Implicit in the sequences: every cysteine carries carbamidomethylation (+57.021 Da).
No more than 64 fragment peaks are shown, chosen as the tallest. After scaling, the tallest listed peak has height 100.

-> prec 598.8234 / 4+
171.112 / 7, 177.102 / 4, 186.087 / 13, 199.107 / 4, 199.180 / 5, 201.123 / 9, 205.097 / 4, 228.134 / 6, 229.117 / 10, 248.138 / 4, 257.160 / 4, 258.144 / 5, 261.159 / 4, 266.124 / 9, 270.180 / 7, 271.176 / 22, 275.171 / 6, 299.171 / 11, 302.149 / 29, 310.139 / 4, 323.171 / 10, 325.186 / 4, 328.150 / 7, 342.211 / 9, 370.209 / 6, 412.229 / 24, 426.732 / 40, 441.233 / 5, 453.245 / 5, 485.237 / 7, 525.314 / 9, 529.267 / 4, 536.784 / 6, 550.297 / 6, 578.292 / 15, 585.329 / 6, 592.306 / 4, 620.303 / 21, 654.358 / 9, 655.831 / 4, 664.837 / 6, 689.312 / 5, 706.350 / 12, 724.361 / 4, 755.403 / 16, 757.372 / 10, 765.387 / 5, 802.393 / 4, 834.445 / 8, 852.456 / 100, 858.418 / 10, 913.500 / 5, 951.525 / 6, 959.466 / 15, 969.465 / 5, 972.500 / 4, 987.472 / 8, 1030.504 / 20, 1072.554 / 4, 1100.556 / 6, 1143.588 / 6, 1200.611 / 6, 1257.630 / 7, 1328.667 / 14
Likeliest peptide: AGGLATTGDKDILDIVPTEIHQK (99%)
PTMs: none | Formula: C104H174N28O36 | Precursor mass error: -0.0 ppm | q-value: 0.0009 | Neutral mass: 2391.264 Da
Assignments: {"y2": 275.171, "y3": 412.229, "y4": 525.314, "y5": 654.358, "y6": 755.403, "y7": 852.456, "y7 2+": 426.732, "y8": 951.525, "b3": 186.087, "b4": 299.171, "b5": 370.209, "b11": 987.472, "b12": 1100.556, "b14": 1328.667, "b14 2+": 664.837, "y2-H2O": 257.160, "y2-NH3": 258.144, "y7-H2O": 834.445, "b6-H2O": 453.245, "b11-H2O": 969.465, "b11-H2O 2+": 485.237, "b14-H2O 2+": 655.831, "a4": 271.176, "a5": 342.211, "a12": 1072.554, "int. GL": 171.112, "int. PT": 199.107, "int. DI-CO": 201.123, "int. GGL": 228.134, "int. DI": 229.117, "int. HQ": 266.124, "int. PTE-H2O": 310.139, "int. PTE": 328.150, "int. PTEI": 441.233, "int. PTEIH": 578.292, "int. PTEIHQ": 706.350}

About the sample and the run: The sample: genotype: wild type; material: liver. Digest: trypsin. Ions fragmented via HCD.